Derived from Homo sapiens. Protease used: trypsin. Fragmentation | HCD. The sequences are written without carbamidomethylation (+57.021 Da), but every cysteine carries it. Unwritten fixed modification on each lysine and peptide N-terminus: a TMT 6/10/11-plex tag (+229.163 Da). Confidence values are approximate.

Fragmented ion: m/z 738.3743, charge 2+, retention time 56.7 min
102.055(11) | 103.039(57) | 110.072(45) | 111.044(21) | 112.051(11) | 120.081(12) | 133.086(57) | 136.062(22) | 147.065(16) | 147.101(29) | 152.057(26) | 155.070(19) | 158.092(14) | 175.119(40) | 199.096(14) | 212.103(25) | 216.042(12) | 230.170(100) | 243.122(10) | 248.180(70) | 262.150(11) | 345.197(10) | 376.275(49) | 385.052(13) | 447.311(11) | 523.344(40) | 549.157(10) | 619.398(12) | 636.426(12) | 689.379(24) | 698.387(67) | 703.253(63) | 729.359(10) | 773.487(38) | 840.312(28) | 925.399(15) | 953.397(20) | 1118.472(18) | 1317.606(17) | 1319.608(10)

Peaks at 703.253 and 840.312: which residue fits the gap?
The two peaks differ by 137.059; this matches histidine (H), residue mass 137.059.

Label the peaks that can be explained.
376.275 -> y1 | 523.344 -> y2 | 636.426 -> y3 | 773.487 -> y4 | 345.197 -> b1 | 703.253 -> b3 | 840.312 -> b4 | 953.397 -> b5 | 619.398 -> y3-NH3 | 925.399 -> a5 | 689.379 -> p-H3PO4^2 | 729.359 -> p-H2O^2 | 110.072 -> H immonium | 120.081 -> F immonium | 216.042 -> Y(ph) immonium | 230.170 -> intact tag

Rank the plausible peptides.
* DY(ph)DHLFK (99%)

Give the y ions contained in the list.
y1, y2, y3 and y4.

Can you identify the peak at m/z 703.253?
The signal at m/z 703.253 is annotated b3: the first 3 residues (DYD), charge 1+.